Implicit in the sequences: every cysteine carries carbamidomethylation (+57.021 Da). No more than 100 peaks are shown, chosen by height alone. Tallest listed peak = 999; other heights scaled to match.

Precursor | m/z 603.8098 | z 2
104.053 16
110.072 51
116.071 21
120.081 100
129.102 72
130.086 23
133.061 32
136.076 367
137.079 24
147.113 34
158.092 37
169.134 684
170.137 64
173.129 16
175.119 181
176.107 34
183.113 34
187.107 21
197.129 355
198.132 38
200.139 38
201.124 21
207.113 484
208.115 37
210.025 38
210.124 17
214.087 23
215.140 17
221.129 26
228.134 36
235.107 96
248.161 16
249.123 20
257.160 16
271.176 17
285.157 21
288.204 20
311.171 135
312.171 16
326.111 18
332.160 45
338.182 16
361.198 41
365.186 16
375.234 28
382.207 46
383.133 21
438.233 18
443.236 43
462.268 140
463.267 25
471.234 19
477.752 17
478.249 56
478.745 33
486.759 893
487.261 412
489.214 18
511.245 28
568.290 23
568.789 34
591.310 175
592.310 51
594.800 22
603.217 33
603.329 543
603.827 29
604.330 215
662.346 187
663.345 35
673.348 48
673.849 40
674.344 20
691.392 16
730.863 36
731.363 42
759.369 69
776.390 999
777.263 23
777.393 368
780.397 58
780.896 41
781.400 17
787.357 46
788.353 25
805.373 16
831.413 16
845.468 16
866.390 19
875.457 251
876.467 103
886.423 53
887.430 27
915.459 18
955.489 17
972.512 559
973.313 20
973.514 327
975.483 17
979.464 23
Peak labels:
175.119	y1
288.204	y2
375.234	y3
462.268	y4
591.310	y5
662.346	y6
776.390	y7
875.457	y8
438.233	y8^2
972.512	y9
486.759	y9^2
568.290	y10^2
235.107	b2
332.160	b3
158.092	y1-NH3
271.176	y2-NH3
759.369	y7-NH3
955.489	y9-NH3
477.752	y9-H2O^2
478.249	y9-NH3^2
207.113	a2
594.800	precursor-H2O^2
169.134	int PV-CO
173.129	int SI-CO
183.113	int SI-H2O
197.129	int PV
201.124	int SI
285.157	int VNA
311.171	int PVN
382.207	int PVNA
136.076	Y immonium
137.079	Y immonium+i
170.137	int PV-CO+i
198.132	int PV+i
208.115	a2+i
312.171	int PVN+i
463.267	y4+i
487.261	y9^2+i
592.310	y5+i
663.345	y6+i
777.393	y7+i
876.467	y8+i
973.514	y9+i
Sequences that fit:
* AYPVNAESSIR (0.99)
Modified residues: none | Elemental formula: C52H83N15O18 | Calculated monoisotopic mass: 1205.6041 Da | Share of listed intensity explained: 76% | Backbone bonds with an ion: 10 of 10 | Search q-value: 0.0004 | From protein: Transcriptional regulatory, C terminal family protein (C7S16_0331, A0AAW9CYX8) | Organism: Burkholderia thailandensis

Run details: The study covers Homo sapiens and Burkholderia thailandensis. Recorded for this sample: extract: total lysate (input); fraction: gel band 10. The protease used was trypsin. Measured on Q Exactive.